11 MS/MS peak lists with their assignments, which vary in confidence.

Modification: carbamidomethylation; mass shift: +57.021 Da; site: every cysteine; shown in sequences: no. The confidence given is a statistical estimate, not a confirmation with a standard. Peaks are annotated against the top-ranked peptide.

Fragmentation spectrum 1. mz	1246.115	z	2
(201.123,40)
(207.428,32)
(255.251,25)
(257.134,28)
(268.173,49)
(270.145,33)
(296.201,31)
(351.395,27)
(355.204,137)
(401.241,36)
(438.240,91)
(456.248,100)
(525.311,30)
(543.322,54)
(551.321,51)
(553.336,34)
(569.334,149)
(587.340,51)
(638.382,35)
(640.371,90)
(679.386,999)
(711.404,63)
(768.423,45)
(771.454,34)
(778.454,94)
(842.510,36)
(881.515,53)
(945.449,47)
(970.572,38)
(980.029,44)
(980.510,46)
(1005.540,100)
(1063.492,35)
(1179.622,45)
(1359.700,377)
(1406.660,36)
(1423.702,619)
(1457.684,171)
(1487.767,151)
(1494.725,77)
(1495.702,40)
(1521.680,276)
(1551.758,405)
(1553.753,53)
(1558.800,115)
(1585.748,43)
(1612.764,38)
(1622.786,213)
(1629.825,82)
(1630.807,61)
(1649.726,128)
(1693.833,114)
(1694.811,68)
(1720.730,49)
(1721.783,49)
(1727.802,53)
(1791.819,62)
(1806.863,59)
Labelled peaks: {"b2": 201.12, "y2": 268.17, "y3": 355.20, "internal-SSLL": 401.24, "b5-H2O": 456.25, "b6-H2O": 569.33, "b6": 587.34, "y6": 679.39, "b8": 771.45, "y7": 778.45, "b9": 842.51, "b10-H2O": 881.52, "y8": 945.45, "b11": 970.57, "y10-H3PO4": 1005.54, "y12-H3PO4": 1179.62, "y14-H3PO4": 1423.70, "y14-CH4SO": 1457.68, "y15-H3PO4": 1494.73, "y14": 1521.68, "y16-H3PO4": 1551.76, "y17-H3PO4": 1622.79, "y16": 1649.73, "y18-H3PO4": 1693.83, "y18-CH4SO": 1727.80, "y18": 1791.82}
Peptide call: LSVSSLLAAGAPM[Oxidation]SSSAS[Phospho]VPNLSSR[Label:13C(6)], probability 90% / LSVSSLLAAGAPM[Oxidation]SSS[Phospho]ASVPNLSSR[Label:13C(6)], probability 5%
Modified residues: oxidation on M13, phosphorylation on S18 and a heavy SILAC label on R25; Chemical formula: C94[13C]6H174N29O40PS; Backbone bonds with an ion: 11 of 24; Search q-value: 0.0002; Source protein: E3 ubiquitin-protein ligase HECTD1 (HECTD1, Q9ULT8)

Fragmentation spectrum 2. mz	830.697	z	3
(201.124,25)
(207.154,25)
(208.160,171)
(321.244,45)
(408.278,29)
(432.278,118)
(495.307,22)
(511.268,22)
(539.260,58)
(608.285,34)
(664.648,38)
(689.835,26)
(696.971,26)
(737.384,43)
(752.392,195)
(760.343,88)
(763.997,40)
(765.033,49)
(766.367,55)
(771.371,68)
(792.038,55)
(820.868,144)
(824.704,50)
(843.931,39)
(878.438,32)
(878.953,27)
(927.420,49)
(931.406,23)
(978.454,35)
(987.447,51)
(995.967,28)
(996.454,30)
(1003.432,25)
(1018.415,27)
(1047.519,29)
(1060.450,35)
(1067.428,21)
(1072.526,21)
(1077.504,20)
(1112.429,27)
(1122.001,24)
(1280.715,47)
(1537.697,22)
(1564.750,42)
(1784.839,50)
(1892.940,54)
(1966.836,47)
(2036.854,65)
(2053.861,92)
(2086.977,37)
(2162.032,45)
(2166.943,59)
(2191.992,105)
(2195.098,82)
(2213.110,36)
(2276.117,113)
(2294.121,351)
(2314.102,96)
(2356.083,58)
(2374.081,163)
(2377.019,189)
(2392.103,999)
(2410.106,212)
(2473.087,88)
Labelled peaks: {"b2": 201.12, "y2": 208.16, "y3": 321.24, "y4": 408.28, "y5": 495.31, "a6": 511.27, "b6": 539.26, "b7-H3PO4": 608.29, "y7": 752.39, "y21+++": 764.00, "b16-H3PO4++": 820.87, "precursor-H2O+++": 824.70, "y16-H3PO4++": 843.93, "y18-H3PO4++": 995.97, "y12-H3PO4": 1280.72, "y14": 1564.75, "y16": 1784.84, "y21-H3PO4": 2191.99, "y22": 2377.02}
Peptide call: LSGGSHS[Phospho]YGGESPR[Label:13C(6)]LS[Phospho]PCSSIGK[Label:2H(4)], probability 70% / LSGGSHS[Phospho]YGGES[Phospho]PR[Label:13C(6)]LSPCSSIGK[Label:2H(4)], probability 30%
Source protein: Rap guanine nucleotide exchange factor 1 (RAPGEF1, Q13905)

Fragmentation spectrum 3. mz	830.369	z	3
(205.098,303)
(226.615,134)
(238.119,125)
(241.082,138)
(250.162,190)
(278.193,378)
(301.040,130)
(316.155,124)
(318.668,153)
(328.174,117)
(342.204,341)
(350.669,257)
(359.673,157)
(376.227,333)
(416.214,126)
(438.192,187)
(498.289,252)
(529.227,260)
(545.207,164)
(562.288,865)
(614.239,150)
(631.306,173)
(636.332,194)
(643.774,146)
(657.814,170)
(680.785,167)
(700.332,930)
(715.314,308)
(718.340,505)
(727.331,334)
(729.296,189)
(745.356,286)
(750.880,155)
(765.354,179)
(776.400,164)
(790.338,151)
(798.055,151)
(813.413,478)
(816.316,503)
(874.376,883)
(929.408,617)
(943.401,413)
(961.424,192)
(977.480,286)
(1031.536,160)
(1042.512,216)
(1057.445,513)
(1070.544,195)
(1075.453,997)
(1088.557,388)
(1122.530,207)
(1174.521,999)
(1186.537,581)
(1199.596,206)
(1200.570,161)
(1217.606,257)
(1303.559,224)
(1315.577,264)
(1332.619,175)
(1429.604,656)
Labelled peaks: {"b2": 250.16, "y5-H3PO4++": 316.16, "y2": 328.17, "y6-H3PO4++": 359.67, "y7-H3PO4++": 416.21, "y4-CH4SO": 498.29, "b10-H2O++": 529.23, "y4": 562.29, "b6-H2O": 614.24, "y5-H3PO4": 631.31, "b12-NH3++": 643.77, "b13++": 680.79, "b14-H2O++": 715.31, "y6-H3PO4": 718.34, "b7-H2O": 727.33, "y5": 729.30, "b8-H3PO4": 776.40, "y6": 816.32, "b8": 874.38, "y7": 929.41, "b9-H2O": 943.40, "b10-H3PO4": 977.48, "y9-H3PO4": 1031.54, "b10-H2O": 1057.45, "b10": 1075.45, "y10-H3PO4": 1088.56, "b11": 1174.52, "y10": 1186.54, "y11-H3PO4": 1217.61, "b12": 1303.56, "y11": 1315.58, "b14-H2O": 1429.60}
Peptide call: R[Label:13C(6)]SS[Phospho]AGSLESNVEGSIISS[Phospho]PHM[Oxidation]R[Label:13C(6)], probability 55% / R[Label:13C(6)]S[Phospho]SAGSLESNVEGSIISS[Phospho]PHM[Oxidation]R[Label:13C(6)], probability 30% / R[Label:13C(6)]SSAGS[Phospho]LESNVEGSIISS[Phospho]PHM[Oxidation]R[Label:13C(6)], probability 10%
Source protein: Isoform 3 of IQ motif and SEC7 domain-containing protein 1 (IQSEC1, Q6DN90-3)

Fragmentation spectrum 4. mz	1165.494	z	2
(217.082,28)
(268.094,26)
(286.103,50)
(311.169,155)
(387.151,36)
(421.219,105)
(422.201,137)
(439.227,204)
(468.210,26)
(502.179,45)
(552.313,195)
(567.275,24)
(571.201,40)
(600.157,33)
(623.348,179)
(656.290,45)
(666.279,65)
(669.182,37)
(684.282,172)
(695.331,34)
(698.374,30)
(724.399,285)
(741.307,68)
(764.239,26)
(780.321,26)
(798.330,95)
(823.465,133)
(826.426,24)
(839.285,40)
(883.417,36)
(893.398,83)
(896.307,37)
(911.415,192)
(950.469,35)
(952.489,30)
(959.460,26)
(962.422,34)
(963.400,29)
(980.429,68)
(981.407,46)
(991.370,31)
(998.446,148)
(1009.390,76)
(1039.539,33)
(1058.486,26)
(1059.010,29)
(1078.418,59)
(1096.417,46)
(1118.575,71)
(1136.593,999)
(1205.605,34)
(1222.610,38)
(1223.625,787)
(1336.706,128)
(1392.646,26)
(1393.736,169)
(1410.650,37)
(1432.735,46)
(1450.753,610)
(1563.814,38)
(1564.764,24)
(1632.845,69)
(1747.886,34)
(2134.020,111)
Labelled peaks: {"b2": 217.08, "b3-H3PO4": 286.10, "y2": 311.17, "b4-H3PO4": 387.15, "y3-H2O": 421.22, "y3-NH3": 422.20, "y3": 439.23, "b5-H3PO4": 502.18, "y4": 552.31, "b5": 600.16, "y5": 623.35, "b6-H3PO4": 669.18, "y6": 724.40, "y7": 823.47, "b8-H3PO4": 839.29, "b9-H3PO4": 896.31, "b10-H3PO4": 1009.39, "y9": 1039.54, "b11-H3PO4": 1096.42, "y10-H2O": 1118.58, "y10": 1136.59, "y11-H2O": 1205.61, "y11": 1223.63, "y12": 1336.71, "y13": 1393.74, "y14-H2O": 1432.74, "y14": 1450.75, "y16-H3PO4": 1632.85, "y17-H3PO4": 1747.89}
Peptide call: SES[Phospho]TDS[Phospho]LGGLSPSEVTAIQCK[Label:2H(4)], probability 90% / SEST[Phospho]DS[Phospho]LGGLSPSEVTAIQCK[Label:2H(4)], probability 10%
Modified residues: phosphorylation on S3, phosphorylation on S6 and a SILAC label on K21; Chemical formula: C88H146[2H]4N24O43P2S; Backbone bonds with an ion: 14 of 20; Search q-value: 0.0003; Source protein: Germinal-center associated nuclear protein (MCM3AP, O60318)

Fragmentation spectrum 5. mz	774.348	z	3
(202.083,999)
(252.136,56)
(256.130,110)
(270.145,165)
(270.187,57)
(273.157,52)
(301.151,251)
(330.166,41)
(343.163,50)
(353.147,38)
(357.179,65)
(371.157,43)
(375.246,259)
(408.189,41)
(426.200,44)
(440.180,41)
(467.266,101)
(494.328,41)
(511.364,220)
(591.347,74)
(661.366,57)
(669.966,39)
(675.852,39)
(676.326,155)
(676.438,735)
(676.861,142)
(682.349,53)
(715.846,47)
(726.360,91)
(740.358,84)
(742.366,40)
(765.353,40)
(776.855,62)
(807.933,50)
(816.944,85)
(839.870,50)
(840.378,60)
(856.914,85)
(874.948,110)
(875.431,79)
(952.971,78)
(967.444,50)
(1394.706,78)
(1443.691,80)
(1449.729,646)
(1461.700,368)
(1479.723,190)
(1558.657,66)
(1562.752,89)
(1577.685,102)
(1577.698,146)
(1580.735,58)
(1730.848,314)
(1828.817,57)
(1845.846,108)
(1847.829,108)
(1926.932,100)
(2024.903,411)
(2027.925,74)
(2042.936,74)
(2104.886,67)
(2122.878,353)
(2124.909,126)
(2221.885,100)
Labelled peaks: none made
Peptide call: unknown

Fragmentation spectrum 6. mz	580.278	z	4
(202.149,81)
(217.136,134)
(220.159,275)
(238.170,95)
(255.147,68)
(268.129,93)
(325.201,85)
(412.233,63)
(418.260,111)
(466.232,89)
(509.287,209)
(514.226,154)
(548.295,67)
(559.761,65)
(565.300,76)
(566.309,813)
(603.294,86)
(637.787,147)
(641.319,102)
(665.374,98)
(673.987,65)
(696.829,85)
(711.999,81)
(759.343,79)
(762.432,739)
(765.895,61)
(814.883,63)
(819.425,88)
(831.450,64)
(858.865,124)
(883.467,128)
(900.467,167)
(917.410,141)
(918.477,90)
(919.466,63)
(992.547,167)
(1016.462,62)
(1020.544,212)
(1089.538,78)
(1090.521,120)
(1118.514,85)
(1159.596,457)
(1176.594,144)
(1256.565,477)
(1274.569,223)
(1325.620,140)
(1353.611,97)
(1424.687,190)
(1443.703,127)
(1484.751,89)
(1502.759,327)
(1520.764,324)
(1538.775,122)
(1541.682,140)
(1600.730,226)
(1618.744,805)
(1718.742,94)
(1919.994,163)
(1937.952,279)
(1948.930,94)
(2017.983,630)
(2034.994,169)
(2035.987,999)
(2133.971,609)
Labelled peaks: {"y2-H2O": 220.16, "y2": 238.17, "y5++": 255.15, "y3": 325.20, "y4": 412.23, "internal-PTSK[Label:2H(4)]": 418.26, "y5": 509.29, "y6-H2O": 548.30, "y6": 566.31, "y7": 665.37, "y14-H3PO4++": 696.83, "y20+++": 712.00, "y8": 762.43, "y9-H3PO4": 831.45, "y16++": 858.87, "y10-H3PO4": 918.48, "y10": 1016.46, "y16-H3PO4": 1618.74, "y20-H3PO4": 2035.99, "y20": 2133.97}
Peptide call: ALPTSK[Label:2H(4)]PEGS[Phospho]LHSS[Phospho]PVGPSSSK[Label:2H(4)], probability 70% / ALPTSK[Label:2H(4)]PEGS[Phospho]LHS[Phospho]SPVGPSSSK[Label:2H(4)], probability 20%
Source protein: Zinc finger CCCH domain-containing protein 4 (ZC3H4, Q9UPT8)

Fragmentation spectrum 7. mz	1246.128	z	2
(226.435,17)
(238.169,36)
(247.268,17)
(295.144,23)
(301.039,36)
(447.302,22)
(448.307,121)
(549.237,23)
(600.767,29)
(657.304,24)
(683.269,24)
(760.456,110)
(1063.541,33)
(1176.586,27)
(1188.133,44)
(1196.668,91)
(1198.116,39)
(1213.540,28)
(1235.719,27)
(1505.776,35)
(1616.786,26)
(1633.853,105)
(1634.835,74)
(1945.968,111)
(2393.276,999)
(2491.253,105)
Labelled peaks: {"y2": 238.17, "y4": 448.31, "y7": 760.46, "b12": 1176.59, "b15-H3PO4": 1505.78, "y14": 1616.79, "b19-H3PO4": 1945.97, "precursor": 2491.25}
Peptide call: VVSSEGGR[Label:13C(6)]PSVDLS[Phospho]FQPSQPLSK[Label:2H(4)], probability 80%

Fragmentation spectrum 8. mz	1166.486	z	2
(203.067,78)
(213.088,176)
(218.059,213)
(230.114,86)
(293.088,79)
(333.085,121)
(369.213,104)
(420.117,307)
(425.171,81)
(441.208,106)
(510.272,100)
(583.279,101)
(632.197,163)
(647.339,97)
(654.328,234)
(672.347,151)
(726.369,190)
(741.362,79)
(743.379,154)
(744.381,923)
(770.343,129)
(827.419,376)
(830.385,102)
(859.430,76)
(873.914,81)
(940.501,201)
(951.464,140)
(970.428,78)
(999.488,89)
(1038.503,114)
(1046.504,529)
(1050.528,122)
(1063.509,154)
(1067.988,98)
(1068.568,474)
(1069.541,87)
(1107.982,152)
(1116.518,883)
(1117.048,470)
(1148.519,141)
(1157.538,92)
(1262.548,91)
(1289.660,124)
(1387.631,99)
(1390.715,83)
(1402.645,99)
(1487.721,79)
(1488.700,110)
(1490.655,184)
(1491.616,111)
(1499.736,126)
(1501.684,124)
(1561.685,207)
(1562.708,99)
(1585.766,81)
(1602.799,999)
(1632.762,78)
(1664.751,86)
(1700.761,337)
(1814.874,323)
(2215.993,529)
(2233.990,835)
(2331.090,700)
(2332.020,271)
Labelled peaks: {"b2": 218.06, "b3": 333.09, "b4": 420.12, "y4": 510.27, "b6": 632.20, "y5": 647.34, "y6-H2O": 726.37, "y6": 744.38, "y7-H3PO4": 827.42, "y8-H3PO4": 940.50, "y17-H3PO4++": 951.46, "y11-H3PO4": 1289.66, "y11": 1387.63, "y12-H3PO4": 1390.72, "y12": 1488.70, "y14-H3PO4": 1602.80, "y14": 1700.76, "y16-H3PO4": 1814.87}
Peptide call: GCDSPDPDTSYVLT[Phospho]PHTEEK[Label:2H(4)], probability 99%
Modified residues: phosphorylation on T14 and a SILAC label on K20; Chemical formula: C94H139[2H]4N24O41PS; Backbone bonds with an ion: 9 of 19; Source protein: Myocyte-specific enhancer factor 2A (MEF2A, Q02078)

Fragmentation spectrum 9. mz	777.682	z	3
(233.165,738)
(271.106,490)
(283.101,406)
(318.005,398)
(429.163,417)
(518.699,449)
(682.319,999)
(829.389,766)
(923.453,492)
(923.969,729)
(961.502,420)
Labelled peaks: {"y2": 271.11, "internal-PDSE": 429.16, "y6": 682.32, "y7": 829.39, "y16++": 923.45, "y8": 961.50}
Peptide call: SGSSS[Phospho]PDSEITELK[Label:2H(4)]FPSINHD, probability 50% / S[Phospho]GSSSPDSEITELK[Label:2H(4)]FPSINHD, probability 15% / SGS[Phospho]SSPDSEITELK[Label:2H(4)]FPSINHD, probability 15% / SGSS[Phospho]SPDSEITELK[Label:2H(4)]FPSINHD, probability 10%
Source protein: CTP synthase 1 (CTPS1, P17812)

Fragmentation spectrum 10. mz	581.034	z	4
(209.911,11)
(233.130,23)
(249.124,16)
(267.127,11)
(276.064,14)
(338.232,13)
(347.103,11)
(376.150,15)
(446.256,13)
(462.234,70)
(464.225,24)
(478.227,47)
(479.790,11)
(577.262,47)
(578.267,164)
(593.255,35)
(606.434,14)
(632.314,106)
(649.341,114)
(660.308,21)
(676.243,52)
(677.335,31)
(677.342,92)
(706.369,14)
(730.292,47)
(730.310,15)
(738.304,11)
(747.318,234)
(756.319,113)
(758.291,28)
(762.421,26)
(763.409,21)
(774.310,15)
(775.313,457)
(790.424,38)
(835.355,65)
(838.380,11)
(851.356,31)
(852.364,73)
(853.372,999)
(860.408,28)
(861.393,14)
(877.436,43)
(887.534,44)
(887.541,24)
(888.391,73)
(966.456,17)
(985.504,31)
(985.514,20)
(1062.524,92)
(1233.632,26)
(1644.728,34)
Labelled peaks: {"y6-H3PO4++": 338.23, "b4": 446.26, "y9-H3PO4++": 479.79, "y5": 606.43, "b6": 706.37, "b8-NH3": 860.41, "b8": 877.44, "y8-H3PO4": 887.53, "y8": 985.51, "y11-H3PO4": 1233.63}
Peptide call: K[Label:2H(4)]PESPYGNLCDAPDS[Phospho]PR[Label:13C(6)]PVK[Label:2H(4)], probability 90%
Modified residues: a SILAC label on K1, phosphorylation on S15, a heavy SILAC label on R17 and a SILAC label on K20; Chemical formula: C90[13C]6H144[2H]8N27O35PS; Backbone bonds with an ion: 5 of 19; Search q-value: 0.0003; Source protein: A-kinase anchor protein 11 (AKAP11, Q9UKA4)

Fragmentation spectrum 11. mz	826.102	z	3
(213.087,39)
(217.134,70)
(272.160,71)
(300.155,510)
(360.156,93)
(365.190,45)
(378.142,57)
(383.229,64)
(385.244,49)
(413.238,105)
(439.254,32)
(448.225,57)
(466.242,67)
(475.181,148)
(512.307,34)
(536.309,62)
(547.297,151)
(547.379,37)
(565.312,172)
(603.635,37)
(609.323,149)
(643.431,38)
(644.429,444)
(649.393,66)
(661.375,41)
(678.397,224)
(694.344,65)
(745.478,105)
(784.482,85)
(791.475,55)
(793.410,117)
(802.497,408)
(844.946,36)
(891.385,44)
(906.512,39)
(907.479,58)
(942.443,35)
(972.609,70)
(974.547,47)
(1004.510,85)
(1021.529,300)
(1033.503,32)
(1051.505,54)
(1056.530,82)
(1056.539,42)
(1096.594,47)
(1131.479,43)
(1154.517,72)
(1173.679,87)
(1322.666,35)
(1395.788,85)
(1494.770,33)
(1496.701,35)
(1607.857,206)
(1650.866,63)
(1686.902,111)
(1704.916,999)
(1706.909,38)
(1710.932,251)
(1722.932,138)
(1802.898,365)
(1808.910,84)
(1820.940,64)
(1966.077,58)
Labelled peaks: {"a3": 272.16, "b3": 300.16, "internal-PIS[Phospho]": 378.14, "a4": 385.24, "b4": 413.24, "y5": 547.38, "y6": 644.43, "y7": 745.48, "y8-H2O": 784.48, "y8": 802.50, "y10": 972.61, "y13": 1173.68, "y21-H3PO4": 1966.08}
Peptide call: GELIPIS[Phospho]PSTEVGGSGIGTPPSVLK[Label:2H(4)], probability 80% / GELIPISPS[Phospho]TEVGGSGIGTPPSVLK[Label:2H(4)], probability 5%
Source protein: Myb-related protein B (MYBL2, P10244)

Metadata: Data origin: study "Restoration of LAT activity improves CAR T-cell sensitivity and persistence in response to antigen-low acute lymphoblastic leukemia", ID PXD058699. The sample was taken from Homo sapiens. Enzyme used for proteolysis: trypsin. Spectra were acquired on Q Exactive HF-X. Multiply charged fragments may be listed at their singly charged m/z, since the data were charge-deconvoluted.